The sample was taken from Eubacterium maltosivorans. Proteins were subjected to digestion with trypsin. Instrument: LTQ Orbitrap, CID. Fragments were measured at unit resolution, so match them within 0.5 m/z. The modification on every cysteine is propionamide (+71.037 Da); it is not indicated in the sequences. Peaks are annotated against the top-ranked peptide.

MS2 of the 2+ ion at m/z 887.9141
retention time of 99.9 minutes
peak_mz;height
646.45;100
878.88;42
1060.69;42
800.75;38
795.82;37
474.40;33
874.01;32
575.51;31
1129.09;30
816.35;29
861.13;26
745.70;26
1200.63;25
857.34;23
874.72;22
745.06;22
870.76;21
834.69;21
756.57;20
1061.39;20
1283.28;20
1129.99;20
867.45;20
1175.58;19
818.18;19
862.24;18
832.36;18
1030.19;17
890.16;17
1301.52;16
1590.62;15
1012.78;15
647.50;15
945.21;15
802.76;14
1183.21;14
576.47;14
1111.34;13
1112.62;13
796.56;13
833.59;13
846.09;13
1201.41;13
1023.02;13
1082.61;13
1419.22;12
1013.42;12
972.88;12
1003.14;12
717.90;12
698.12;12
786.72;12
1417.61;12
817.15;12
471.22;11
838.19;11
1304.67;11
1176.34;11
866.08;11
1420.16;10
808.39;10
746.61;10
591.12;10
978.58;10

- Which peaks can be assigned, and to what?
  646.45: y6; 878.88: parent-H2O^2; 1060.69: y9; 795.82: y14^2; 474.40: y4; 575.51: y5; 745.70: y7; 1200.63: b11; 874.72: y8; 1175.58: y10; 1301.52: b12; 1590.62: y14; 647.50: y6 iso1; 576.47: y5 iso1; 1112.62: b10-NH3; 1013.42: b9-NH3; 471.22: b5; 1304.67: y11; 746.61: y7 iso1

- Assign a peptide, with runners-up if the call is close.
  AIGNDEDWEVATDALR (confidence 0.99)

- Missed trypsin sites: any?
  None.